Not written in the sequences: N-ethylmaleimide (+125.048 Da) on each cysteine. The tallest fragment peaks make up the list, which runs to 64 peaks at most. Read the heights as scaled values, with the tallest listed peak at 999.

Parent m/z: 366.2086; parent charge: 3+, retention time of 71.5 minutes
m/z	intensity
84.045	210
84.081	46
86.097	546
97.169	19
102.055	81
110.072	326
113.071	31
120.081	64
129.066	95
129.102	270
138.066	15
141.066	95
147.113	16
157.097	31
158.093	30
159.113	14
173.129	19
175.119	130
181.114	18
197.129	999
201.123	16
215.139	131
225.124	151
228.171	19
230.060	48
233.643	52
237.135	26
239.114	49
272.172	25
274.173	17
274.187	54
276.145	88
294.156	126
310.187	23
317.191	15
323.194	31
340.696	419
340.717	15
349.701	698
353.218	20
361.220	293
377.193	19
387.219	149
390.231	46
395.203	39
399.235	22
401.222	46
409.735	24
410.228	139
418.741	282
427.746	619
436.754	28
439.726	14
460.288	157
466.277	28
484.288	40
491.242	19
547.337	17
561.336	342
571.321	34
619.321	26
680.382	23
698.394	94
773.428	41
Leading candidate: ELGVHTVSVR - 99%
Elemental formula: C47H81N15O15; Mass error: +0.3 ppm; Intensity explained: 70%
Peaks accounted for:
175.119,y1
274.187,y2
361.220,y3
181.114,y3++
460.288,y4
561.336,y5
698.394,y6
349.701,y6++
399.235,y7++
427.746,y8++
484.288,y9++
323.194,y9+++
158.093,y1-NH3
680.382,y6-H2O
340.696,y6-H2O++
390.231,y7-H2O++
418.741,y8-H2O++
225.124,b2-H2O
619.321,b6-H2O
102.055,a1
215.139,a2
129.102,GV-CO internal
157.097,GV internal
173.129,TV-CO internal
201.123,TV internal
237.135,VH internal
239.114,HT internal
294.156,GVH internal
395.203,GVHT internal
84.045,E-H2O immonium
86.097,L/I immonium
110.072,H immonium

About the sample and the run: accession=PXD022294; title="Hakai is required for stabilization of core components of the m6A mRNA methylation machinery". Organism of origin: Drosophila melanogaster. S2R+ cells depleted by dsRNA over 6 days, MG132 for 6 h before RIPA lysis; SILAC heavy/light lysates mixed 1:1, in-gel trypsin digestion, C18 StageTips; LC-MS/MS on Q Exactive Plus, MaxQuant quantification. Experimental condition: strain: S2R+; material: cells; genotype: control knockdown (lacZ dsRNA). Proteins were proteolysed with trypsin. Note that the data were acquired on Q Exactive Plus with HCD fragmentation.